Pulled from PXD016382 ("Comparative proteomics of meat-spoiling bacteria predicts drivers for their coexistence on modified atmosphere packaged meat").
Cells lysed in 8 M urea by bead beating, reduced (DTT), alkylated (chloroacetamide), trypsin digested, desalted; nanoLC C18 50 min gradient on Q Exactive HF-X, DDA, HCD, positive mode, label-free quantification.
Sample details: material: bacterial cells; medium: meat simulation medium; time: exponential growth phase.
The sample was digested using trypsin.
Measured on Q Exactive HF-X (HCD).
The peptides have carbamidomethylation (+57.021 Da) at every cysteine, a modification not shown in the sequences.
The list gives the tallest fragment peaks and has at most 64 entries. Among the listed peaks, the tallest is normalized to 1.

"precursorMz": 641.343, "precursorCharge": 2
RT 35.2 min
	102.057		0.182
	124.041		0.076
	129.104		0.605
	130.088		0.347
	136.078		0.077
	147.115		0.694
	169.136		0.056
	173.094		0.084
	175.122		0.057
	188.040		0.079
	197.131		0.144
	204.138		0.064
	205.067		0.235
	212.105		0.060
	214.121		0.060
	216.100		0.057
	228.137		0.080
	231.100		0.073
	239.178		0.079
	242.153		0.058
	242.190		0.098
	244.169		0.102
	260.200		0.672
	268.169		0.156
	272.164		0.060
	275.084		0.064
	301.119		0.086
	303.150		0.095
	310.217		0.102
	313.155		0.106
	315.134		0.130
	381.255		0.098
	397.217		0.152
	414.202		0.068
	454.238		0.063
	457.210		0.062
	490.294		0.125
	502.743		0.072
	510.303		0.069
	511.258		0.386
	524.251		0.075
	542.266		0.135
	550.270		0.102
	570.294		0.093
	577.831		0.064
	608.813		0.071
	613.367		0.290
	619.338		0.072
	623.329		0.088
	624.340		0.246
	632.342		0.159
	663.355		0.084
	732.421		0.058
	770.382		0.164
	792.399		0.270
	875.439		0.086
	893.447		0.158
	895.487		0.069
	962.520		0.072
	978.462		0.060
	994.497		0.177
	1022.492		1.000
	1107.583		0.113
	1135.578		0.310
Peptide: YRTEIETELK, probability 90%
Modified residues: none
Calculated monoisotopic mass: 1280.6612 Da
Intensity explained: 57%
Protein match: Ribonuclease Y (rny, A0AAW8RCZ2)
Neutral mass: 1280.671 Da
Residues whose order the peaks leave open: Y1-R2, T3-E4
Fragment annotation: 102.057 = Imm-E | 129.104 = y1-H2O+ | 130.088 = y1-NH3+ | 136.078 = Imm-Y | 147.115 = y1+ | 231.100 = int(TE) | 242.190 = y2-H2O+ | 260.200 = y2+ | 303.150 = b2-NH3+ | 490.294 = y4+ | 502.743 = b8-H2O++ | 550.270 = b4+ | 619.338 = y5+ | 632.342 = p-H2O++ | 663.355 = b5+ | 732.421 = y6+ | 792.399 = b6+ | 875.439 = b7-H2O+ | 893.447 = b7+ | 962.520 = y8+ | 994.497 = a8+ | 1022.492 = b8+ | 1107.583 = a9+ | 1135.578 = b9+